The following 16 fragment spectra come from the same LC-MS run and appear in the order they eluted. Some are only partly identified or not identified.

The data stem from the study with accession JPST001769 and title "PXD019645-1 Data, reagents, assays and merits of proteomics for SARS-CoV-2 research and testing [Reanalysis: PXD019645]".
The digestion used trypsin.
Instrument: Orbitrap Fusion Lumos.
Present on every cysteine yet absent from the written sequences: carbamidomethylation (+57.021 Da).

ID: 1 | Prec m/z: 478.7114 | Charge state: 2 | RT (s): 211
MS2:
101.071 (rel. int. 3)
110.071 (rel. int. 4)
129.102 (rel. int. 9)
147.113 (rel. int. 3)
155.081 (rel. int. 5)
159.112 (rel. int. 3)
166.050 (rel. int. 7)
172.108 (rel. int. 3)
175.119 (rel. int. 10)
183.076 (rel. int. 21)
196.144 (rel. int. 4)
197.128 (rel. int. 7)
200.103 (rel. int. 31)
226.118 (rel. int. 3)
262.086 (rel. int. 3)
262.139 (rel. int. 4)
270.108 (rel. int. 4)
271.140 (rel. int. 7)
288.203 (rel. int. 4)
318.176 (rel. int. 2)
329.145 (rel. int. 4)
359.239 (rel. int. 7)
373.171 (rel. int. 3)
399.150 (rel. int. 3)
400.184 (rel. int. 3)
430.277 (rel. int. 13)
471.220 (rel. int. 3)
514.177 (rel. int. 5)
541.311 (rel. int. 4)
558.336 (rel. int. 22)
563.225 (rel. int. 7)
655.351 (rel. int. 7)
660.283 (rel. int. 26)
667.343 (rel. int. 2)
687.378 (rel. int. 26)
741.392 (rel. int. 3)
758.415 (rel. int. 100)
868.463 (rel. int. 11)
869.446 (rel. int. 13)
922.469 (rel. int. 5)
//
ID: CEYSVGNK - probable
Fragment assignments:
129.102,y(1)-H2O
147.113,y(1)
262.086,a(2)
318.176,y(3)
667.343,y(6)
Further peaks fit a co-eluting peptide: AQAEQAALR (2+, m/z 479.26): y(1) 175.119, b(2) 200.103, b(3) 271.140, y(2) 288.203, y(3) 359.239, b(4) 400.184, y(4) 430.277, y(5) 558.336, y(6) 687.378, y(7) 758.415

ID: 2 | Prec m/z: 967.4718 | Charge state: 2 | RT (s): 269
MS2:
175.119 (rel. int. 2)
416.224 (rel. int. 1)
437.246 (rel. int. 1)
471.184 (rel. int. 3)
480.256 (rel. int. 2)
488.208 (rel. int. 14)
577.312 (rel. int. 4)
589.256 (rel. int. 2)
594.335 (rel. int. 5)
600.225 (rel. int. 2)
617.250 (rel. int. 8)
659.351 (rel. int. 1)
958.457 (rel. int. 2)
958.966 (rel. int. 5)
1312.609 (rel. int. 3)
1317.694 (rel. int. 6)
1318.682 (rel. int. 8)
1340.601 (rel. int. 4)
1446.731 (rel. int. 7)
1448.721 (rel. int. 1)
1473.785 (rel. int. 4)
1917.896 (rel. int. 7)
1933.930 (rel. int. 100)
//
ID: RSEDEPPAASASAAPPPQR - uncertain
Fragment assignments:
1933.930,parent
488.208,b(4)
617.250,b(5)
1446.731,y(15)
1317.694,y(14)
958.966,parent-NH3++
594.335,y(5)
577.312,y(5)-NH3
1340.601,b(14)
1312.609,a(14)
471.184,b(4)-NH3
480.256,y(4)-NH3
175.119,y(1)
600.225,b(5)-NH3
958.457,parent-H2O++
589.256,a(5)
659.351,y(14)++

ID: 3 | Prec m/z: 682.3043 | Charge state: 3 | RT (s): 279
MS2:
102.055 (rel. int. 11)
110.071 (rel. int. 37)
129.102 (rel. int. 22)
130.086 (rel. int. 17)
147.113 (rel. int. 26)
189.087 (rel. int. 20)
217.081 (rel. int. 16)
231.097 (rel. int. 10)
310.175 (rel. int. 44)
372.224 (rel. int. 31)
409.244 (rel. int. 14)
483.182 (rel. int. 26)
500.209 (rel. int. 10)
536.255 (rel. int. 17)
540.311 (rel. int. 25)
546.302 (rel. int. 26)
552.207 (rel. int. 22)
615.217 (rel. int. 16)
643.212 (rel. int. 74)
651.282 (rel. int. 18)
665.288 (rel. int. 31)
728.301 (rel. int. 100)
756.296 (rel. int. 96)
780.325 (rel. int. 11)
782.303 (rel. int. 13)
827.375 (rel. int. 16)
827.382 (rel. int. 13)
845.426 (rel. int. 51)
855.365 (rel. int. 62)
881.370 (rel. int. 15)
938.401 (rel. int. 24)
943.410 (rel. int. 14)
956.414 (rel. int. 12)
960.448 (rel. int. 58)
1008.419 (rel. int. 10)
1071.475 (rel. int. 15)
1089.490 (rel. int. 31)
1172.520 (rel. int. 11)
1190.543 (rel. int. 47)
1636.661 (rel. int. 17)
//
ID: SEEHCIVTEDGNQHVYK - secure
Fragment assignments:
728.301,a(6)
756.296,b(6)
643.212,b(5)
855.365,b(7)
960.448,y(8)
845.426,y(7)
1190.543,y(10)
310.175,y(2)
110.071,imm. H
1089.490,y(9)
483.182,b(4)
147.113,y(1)
546.302,y(4)
938.401,b(8)-H2O
129.102,y(1)-H2O
189.087,a(2)
1636.661,b(14)
130.086,y(1)-NH3
615.217,a(5)
217.081,b(2)
827.375,a(7)
1071.475,y(9)-H2O
409.244,y(3)
956.414,b(8)
1172.520,y(10)-H2O
102.055,imm. E
231.097,int. TE

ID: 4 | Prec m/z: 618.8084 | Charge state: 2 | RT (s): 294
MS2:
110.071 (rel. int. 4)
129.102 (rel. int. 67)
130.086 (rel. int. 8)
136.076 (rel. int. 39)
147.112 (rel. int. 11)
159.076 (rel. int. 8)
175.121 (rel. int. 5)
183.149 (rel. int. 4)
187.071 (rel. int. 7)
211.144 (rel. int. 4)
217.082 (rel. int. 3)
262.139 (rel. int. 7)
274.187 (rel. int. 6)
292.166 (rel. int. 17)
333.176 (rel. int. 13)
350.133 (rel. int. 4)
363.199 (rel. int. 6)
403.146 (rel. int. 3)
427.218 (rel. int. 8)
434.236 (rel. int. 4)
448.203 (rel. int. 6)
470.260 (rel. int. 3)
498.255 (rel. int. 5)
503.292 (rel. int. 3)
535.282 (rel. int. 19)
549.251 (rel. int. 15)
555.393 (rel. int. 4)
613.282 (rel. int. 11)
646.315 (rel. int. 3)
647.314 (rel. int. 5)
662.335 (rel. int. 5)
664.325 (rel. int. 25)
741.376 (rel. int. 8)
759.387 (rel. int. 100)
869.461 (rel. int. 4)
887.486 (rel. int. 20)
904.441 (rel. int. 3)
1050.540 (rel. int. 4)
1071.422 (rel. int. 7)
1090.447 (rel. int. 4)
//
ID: DAYKPITDADK - secure
Fragment assignments:
759.387,y(7)
129.102,y(1)-H2O
136.076,imm. Y
887.486,y(8)
292.166,int. YK
549.251,y(5)
333.176,y(3)
613.282,int. PITDAD
147.112,y(1)
130.086,y(1)-NH3
427.218,int. PITD
741.376,y(7)-H2O
159.076,a(2)
187.071,b(2)
262.139,y(2)
448.203,y(4)
498.255,int. PITDA
662.335,y(6)
1050.540,y(9)
350.133,b(3)
211.144,int. PI
183.149,int. PI-CO
403.146,int. TDAD
904.441,b(8)
217.082,int. TD
Further peaks fit a co-eluting peptide: TTDLHTCGDSVETASTR (3+, m/z 617.61): y(1) 175.121, y(3) 363.199, y(4) 434.236, y(5) 535.282, y(6) 664.325

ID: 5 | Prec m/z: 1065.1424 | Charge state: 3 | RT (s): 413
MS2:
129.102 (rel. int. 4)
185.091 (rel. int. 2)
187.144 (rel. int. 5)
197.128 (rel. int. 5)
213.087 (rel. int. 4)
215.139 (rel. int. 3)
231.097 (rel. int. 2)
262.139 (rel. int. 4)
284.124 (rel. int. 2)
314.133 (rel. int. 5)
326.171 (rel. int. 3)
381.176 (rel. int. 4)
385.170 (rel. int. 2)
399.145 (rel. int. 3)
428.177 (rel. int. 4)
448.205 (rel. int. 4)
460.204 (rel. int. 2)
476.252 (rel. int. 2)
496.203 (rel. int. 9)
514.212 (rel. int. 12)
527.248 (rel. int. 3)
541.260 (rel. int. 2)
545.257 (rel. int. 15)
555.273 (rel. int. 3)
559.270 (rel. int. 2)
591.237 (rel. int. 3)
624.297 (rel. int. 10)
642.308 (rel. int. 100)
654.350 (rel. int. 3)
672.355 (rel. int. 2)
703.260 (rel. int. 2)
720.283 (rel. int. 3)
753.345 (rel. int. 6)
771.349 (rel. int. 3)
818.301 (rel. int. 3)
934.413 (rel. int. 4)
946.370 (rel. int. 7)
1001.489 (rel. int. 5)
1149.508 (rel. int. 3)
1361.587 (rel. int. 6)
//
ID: ITETGAVKPTGECSGEQSPDTNYEPPGEDK - probable
Fragment assignments:
642.308,y(6)
545.257,y(5)
624.297,y(6)-H2O
496.203,int. PPGED
1361.587,y(12)
753.345,y(7)-H2O
314.133,int. PDT
197.128,b(2)-H2O
187.144,a(2)
129.102,y(1)-H2O
381.176,int. EPPG
213.087,int. PD
428.177,int. QSPD
262.139,y(2)
934.413,y(8)
448.205,y(4)
720.283,int. PDTNYE
654.350,b(7)-H2O
771.349,y(7)
591.237,int. PDTNY
555.273,b(6)-H2O
215.139,b(2)
1149.508,y(10)
326.171,b(3)-H2O
527.248,y(5)-H2O
231.097,int. TE
284.124,int. PGE
672.355,b(7)
385.170,int. PTGE
185.091,int. SP

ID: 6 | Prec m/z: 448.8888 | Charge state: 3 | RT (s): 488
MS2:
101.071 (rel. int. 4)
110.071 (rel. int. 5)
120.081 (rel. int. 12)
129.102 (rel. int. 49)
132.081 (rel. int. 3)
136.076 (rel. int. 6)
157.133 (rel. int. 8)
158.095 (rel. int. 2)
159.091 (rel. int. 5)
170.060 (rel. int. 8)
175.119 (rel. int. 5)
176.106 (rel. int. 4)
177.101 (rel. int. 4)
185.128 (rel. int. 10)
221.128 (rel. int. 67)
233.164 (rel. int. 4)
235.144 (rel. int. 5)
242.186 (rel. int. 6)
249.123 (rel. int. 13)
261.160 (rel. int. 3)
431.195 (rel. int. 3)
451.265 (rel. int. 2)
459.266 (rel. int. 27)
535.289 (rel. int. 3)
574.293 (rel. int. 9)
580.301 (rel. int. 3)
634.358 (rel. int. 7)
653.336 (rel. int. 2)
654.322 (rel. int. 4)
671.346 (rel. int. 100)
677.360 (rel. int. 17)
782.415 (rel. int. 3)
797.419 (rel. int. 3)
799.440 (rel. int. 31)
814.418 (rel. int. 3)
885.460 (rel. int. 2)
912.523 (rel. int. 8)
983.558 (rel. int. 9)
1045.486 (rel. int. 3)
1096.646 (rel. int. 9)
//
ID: WLCAHPELYR - probable
Fragment assignments:
677.360,y(5)
136.076,imm. Y
110.071,imm. H
175.119,y(1)
159.091,imm. W
814.418,y(6)
1045.486,y(8)
885.460,y(7)
451.265,y(3)

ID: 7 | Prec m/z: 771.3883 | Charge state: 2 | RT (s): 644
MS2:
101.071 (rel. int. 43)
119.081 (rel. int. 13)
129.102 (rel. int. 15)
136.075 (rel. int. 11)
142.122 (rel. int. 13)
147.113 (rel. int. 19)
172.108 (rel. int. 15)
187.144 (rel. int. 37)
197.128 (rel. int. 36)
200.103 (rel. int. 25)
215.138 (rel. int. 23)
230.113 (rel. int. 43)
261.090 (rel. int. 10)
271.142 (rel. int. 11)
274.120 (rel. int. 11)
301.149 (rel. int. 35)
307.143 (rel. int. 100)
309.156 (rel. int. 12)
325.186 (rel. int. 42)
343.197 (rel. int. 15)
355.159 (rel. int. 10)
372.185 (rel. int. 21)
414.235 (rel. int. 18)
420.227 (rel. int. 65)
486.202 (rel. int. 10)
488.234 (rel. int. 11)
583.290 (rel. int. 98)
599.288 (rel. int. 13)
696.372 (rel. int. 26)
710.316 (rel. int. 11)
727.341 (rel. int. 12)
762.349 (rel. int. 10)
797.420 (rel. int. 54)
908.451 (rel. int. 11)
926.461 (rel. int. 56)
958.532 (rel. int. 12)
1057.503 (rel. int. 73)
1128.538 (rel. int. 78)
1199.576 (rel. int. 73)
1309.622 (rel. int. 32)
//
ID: ITQAAMETIYLCK - secure
Fragment assignments:
307.143,y(2)
583.290,y(4)
1128.538,y(9)
1057.503,y(8)
1199.576,y(10)
420.227,y(3)
926.461,y(7)
797.420,y(6)
101.071,imm. Q
230.113,int. TQ
325.186,b(3)-H2O
187.144,a(2)
197.128,b(2)-H2O
301.149,int. TQA
1309.622,y(11)-H2O
696.372,y(5)
200.103,int. QA
215.138,b(2)
372.185,int. TQAA
147.113,y(1)
414.235,b(4)
343.197,b(3)
129.102,y(1)-H2O
172.108,int. QA-CO
599.288,b(6)-NH3
727.341,b(7)-H2O
274.120,int. LC
136.075,imm. Y
908.451,y(7)-H2O
261.090,int. ME

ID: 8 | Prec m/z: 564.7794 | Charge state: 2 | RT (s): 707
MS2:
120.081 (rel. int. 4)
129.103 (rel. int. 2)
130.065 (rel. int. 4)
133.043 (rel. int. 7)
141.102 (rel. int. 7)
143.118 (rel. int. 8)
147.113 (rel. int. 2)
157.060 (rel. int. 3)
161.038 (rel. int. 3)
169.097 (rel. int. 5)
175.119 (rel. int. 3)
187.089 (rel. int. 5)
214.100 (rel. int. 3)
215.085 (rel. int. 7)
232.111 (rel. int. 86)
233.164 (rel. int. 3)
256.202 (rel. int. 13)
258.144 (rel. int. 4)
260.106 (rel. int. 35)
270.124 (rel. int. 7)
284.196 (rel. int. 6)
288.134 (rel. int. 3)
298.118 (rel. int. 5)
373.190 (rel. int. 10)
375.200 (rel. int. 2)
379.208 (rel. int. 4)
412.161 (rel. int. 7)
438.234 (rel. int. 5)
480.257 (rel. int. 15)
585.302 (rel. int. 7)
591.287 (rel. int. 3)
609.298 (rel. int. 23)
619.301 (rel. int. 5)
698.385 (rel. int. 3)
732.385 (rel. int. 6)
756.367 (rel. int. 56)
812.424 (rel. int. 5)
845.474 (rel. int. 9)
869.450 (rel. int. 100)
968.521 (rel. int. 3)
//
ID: CVLFETFGR - secure
Fragment assignments:
869.450,y(7)
232.111,a(2)
756.367,y(6)
260.106,b(2)
609.298,y(5)
480.257,y(4)
373.190,b(3)
133.043,a(1)
120.081,imm. F
379.208,y(3)
175.119,y(1)
968.521,y(8)
591.287,y(5)-H2O

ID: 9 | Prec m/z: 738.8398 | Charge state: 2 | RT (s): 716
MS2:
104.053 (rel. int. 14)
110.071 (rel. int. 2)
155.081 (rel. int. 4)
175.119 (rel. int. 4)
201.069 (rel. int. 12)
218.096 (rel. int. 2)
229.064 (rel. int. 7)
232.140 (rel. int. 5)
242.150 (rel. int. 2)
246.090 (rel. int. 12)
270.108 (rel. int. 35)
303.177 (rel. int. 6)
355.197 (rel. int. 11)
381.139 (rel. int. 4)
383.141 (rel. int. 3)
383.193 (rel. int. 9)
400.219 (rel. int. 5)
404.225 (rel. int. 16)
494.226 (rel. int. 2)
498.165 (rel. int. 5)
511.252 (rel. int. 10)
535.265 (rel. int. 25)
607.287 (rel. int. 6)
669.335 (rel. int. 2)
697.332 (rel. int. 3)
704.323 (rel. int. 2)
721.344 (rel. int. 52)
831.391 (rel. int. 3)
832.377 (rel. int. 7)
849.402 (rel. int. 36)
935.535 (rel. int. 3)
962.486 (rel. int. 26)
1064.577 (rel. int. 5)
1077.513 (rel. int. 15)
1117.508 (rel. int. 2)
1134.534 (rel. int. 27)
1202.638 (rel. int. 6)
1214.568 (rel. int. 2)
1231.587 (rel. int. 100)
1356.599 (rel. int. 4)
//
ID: MNPGDLQWMTAGR - secure
Fragment assignments:
1231.587,y(11)
721.344,y(6)
849.402,y(7)
270.108,int. PGD
1134.534,y(10)
962.486,y(8)
535.265,y(5)
404.225,y(4)
1077.513,y(9)
104.053,imm. M
246.090,b(2)
511.252,int. PGDLQ
383.193,int. PGDL
832.377,y(7)-NH3
229.064,b(2)-NH3
303.177,y(3)
607.287,y(11)-H2O++
498.165,b(5)-NH3
232.140,y(2)
175.119,y(1)
155.081,int. PG
697.332,int. PGDLQW
831.391,y(7)-H2O
383.141,b(4)-NH3
1117.508,y(10)-NH3
242.150,int. LQ
218.096,a(2)
1214.568,y(11)-NH3
704.323,y(6)-NH3

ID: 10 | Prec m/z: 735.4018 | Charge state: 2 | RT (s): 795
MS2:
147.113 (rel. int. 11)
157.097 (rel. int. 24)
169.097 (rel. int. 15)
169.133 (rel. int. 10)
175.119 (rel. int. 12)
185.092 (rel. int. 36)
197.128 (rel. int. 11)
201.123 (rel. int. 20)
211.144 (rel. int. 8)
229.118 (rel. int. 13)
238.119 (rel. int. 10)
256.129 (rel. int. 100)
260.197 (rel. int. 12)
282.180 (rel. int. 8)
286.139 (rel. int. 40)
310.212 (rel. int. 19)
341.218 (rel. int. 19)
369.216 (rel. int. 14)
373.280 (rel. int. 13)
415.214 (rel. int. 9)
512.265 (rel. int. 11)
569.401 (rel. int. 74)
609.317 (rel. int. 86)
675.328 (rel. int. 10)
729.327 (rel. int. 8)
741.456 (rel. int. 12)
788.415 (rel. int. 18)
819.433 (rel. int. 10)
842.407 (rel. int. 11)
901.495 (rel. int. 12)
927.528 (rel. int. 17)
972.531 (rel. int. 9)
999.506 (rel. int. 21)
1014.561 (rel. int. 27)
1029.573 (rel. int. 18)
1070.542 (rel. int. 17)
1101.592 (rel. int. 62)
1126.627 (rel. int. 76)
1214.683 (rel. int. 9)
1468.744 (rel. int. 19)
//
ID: SPALSSWGDPVLLK - secure
Fragment assignments:
256.129,b(3)
569.401,y(5)
1101.592,y(10)
185.092,b(2)
1014.561,y(9)
157.097,a(2)
201.123,int. LS
310.212,int. PVL
341.218,a(4)
927.528,y(8)
169.097,int. PA
369.216,b(4)
373.280,y(3)
741.456,y(7)
260.197,y(2)
147.113,y(1)
197.128,int. PV
169.133,int. PV-CO
238.119,b(3)-H2O
1214.683,y(11)
282.180,int. PAL

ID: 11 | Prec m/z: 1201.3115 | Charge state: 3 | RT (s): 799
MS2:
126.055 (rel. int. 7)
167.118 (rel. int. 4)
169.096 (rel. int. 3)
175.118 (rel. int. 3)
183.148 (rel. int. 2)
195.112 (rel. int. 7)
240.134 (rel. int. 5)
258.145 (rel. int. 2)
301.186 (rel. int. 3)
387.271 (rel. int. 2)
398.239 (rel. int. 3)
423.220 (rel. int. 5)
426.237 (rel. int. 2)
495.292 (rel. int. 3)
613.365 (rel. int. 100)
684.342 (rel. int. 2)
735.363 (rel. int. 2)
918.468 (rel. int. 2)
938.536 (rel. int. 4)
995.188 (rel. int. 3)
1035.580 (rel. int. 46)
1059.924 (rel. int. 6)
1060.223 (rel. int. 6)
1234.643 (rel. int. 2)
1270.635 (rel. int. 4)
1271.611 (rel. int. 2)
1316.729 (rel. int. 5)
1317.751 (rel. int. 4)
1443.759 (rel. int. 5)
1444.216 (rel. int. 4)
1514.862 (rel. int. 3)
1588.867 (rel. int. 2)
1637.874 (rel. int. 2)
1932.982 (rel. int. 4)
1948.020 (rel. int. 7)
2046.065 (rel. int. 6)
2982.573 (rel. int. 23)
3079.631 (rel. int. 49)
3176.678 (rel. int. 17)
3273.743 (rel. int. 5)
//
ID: LSGAPPPPPSAPARPCPAPAPTPTPAIPPIDPEVLR - probable
Fragment assignments:
613.365,y(5)
3079.631,y(30)
1035.580,y(9)
2982.573,y(29)
3176.678,y(31)
195.112,int. PP
240.134,b(3)-H2O
423.220,int. PPID
3273.743,y(32)
167.118,int. PP-CO
938.536,y(8)
175.118,y(1)
398.239,a(5)
1514.862,y(14)
169.096,int. AP
387.271,y(3)
258.145,b(3)
426.237,b(5)
1588.867,y(31)++

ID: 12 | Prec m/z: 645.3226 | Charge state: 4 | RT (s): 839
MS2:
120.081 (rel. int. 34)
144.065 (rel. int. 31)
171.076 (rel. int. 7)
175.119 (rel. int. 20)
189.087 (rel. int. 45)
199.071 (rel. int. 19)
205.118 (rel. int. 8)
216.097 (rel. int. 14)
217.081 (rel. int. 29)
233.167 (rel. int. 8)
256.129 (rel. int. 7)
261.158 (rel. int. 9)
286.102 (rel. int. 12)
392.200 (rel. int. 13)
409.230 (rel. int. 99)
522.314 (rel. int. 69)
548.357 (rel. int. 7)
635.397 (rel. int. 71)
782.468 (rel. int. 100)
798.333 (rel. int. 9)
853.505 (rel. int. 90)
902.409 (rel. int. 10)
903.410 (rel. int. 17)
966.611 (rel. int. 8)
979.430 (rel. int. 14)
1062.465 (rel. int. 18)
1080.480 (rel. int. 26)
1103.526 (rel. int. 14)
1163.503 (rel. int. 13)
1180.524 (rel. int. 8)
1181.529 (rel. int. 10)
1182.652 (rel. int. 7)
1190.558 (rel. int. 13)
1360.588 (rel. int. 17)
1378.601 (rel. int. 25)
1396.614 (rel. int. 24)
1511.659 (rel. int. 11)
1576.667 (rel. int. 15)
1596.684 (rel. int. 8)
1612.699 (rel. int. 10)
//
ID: DTSQTPLHCENLDTLAFILPHR - probable
Fragment assignments:
782.468,y(6)
409.230,y(3)
853.505,y(7)
635.397,y(5)
522.314,y(4)
189.087,a(2)
120.081,imm. F
217.081,b(2)
1378.601,b(12)-H2O
1396.614,b(12)
175.119,y(1)
199.071,b(2)-H2O
216.097,int. SQ
392.200,y(3)-NH3
286.102,b(3)-H2O
1612.699,b(14)
798.333,b(14)-NH3++
261.158,int. FI
205.118,y(3)++
1182.652,y(10)

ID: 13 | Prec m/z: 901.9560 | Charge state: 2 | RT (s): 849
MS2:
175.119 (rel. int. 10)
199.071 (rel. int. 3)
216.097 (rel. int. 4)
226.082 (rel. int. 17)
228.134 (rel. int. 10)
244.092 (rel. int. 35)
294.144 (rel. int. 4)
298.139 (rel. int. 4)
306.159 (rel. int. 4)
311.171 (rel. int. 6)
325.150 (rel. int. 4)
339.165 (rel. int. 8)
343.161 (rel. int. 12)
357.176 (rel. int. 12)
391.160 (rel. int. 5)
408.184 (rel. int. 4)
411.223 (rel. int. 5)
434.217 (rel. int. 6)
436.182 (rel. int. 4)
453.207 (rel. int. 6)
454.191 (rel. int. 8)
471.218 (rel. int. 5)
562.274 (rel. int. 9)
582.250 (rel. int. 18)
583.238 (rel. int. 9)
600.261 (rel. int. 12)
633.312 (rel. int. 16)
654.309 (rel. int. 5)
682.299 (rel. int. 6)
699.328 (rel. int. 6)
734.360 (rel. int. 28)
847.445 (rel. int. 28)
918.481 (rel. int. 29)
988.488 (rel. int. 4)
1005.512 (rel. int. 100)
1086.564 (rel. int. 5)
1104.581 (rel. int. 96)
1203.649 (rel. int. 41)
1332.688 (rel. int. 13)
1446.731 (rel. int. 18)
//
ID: ENLNEVVSALTAQQMR - secure
Fragment assignments:
1005.512,y(9)
1104.581,y(10)
1203.649,y(11)
244.092,b(2)
918.481,y(8)
734.360,y(6)
847.445,y(7)
1446.731,y(13)
582.250,b(5)-H2O
226.082,b(2)-H2O
633.312,y(5)
1332.688,y(12)
357.176,b(3)
600.261,b(5)
343.161,int. NEV
228.134,int. NL
175.119,y(1)
583.238,b(5)-NH3
562.274,y(4)
339.165,b(3)-H2O
454.191,b(4)-NH3
434.217,y(3)
699.328,b(6)
453.207,b(4)-H2O
682.299,b(6)-NH3
1086.564,y(10)-H2O
471.218,b(4)
306.159,y(2)
325.150,int. NEV-H2O
216.097,a(2)
988.488,y(9)-NH3

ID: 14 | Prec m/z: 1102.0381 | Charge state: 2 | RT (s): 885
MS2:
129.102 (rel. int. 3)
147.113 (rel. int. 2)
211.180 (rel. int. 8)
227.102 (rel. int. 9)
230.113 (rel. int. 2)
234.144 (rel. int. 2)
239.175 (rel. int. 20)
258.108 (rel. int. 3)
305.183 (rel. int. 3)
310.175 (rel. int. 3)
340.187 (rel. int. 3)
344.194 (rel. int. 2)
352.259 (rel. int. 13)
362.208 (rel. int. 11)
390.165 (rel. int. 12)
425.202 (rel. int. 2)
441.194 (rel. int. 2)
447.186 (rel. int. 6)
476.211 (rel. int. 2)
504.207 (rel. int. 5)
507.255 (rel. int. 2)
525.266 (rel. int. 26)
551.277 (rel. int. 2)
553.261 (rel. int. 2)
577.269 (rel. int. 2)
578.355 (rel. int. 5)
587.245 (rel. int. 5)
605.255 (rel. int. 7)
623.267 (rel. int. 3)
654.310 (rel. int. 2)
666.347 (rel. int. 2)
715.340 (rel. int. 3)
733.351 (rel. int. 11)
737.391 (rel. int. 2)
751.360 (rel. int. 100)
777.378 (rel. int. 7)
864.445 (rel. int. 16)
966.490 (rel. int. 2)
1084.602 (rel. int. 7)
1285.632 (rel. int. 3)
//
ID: QELSQANFATFTQALQDYK - probable
Fragment assignments:
258.108,b(2)
310.175,y(2)
1285.632,y(11)
129.102,y(1)-H2O
737.391,y(6)
666.347,y(5)
553.261,y(4)
966.490,y(8)
147.113,y(1)
230.113,a(2)
425.202,y(3)
441.194,b(4)-NH3

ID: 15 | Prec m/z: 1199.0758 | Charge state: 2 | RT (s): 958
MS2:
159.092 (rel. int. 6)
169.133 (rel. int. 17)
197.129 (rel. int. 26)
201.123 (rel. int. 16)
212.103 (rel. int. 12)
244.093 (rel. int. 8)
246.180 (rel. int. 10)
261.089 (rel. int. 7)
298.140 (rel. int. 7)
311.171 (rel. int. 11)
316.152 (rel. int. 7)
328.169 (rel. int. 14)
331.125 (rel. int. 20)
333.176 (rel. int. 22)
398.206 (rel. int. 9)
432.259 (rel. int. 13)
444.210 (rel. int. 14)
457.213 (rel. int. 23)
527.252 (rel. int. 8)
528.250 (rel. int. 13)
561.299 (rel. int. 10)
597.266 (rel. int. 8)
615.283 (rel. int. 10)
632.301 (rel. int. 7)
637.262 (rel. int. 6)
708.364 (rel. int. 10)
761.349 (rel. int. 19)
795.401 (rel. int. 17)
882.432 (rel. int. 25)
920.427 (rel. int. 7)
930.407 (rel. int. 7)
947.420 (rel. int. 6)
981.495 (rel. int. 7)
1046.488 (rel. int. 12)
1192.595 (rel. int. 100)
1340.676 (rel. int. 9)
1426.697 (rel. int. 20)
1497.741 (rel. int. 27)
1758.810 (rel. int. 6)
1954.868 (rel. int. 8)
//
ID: LSDQPVMEASFPNVSSFEWVK - secure
Fragment assignments:
1192.595,y(10)
1497.741,y(13)
197.129,int. PV
882.432,y(7)
457.213,int. PVME
331.125,int. SDQ
1426.697,y(12)
169.133,int. PV-CO
795.401,y(6)
201.123,b(2)
328.169,int. PVM
444.210,b(4)
432.259,y(3)
528.250,int. PVMEA
212.103,int. PN
311.171,int. PNV
615.283,int. PVMEAS
246.180,y(2)
708.364,y(5)
561.299,y(4)
244.093,int. DQ
298.140,b(3)-H2O
316.152,b(3)
632.301,int. PNVSSF
261.089,int. ME
981.495,y(8)
920.427,y(16)-NH3++
159.092,imm. W

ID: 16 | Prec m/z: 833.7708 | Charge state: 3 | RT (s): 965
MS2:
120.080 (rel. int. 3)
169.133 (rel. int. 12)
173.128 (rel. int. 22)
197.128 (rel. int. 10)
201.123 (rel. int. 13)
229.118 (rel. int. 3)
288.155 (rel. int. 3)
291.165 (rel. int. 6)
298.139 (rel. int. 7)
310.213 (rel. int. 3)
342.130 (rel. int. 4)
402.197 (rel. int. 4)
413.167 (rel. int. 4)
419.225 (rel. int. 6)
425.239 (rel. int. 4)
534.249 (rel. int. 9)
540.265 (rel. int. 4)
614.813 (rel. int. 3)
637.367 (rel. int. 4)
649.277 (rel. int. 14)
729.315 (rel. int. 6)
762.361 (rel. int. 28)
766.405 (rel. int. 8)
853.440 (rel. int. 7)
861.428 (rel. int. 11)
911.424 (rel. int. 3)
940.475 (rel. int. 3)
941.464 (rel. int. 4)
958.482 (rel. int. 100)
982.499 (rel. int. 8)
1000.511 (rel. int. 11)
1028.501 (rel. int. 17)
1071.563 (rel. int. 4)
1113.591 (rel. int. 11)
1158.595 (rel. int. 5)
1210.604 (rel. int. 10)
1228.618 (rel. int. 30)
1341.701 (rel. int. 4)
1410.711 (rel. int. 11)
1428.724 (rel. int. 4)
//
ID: TVSLVHESFLDLSLPVLDDQSGK - secure
Fragment assignments:
958.482,y(9)
1228.618,b(11)
762.361,y(7)
173.128,a(2)
649.277,y(6)
201.123,b(2)
169.133,int. PV-CO
861.428,y(8)
1000.511,b(9)
1410.711,b(13)-H2O
1113.591,b(10)
1210.604,b(11)-H2O
197.128,int. PV
534.249,y(5)
766.405,b(7)
982.499,b(9)-H2O
853.440,b(8)
419.225,y(4)
291.165,y(3)
1158.595,y(11)
425.239,int. PVLD
402.197,y(4)-NH3
1341.701,b(12)
540.265,int. PVLDD
637.367,b(6)
941.464,y(9)-NH3
1428.724,b(13)
1071.563,y(10)
940.475,y(9)-H2O
229.118,int. LD
614.813,b(11)++
288.155,b(3)
310.213,int. LPV
120.080,imm. F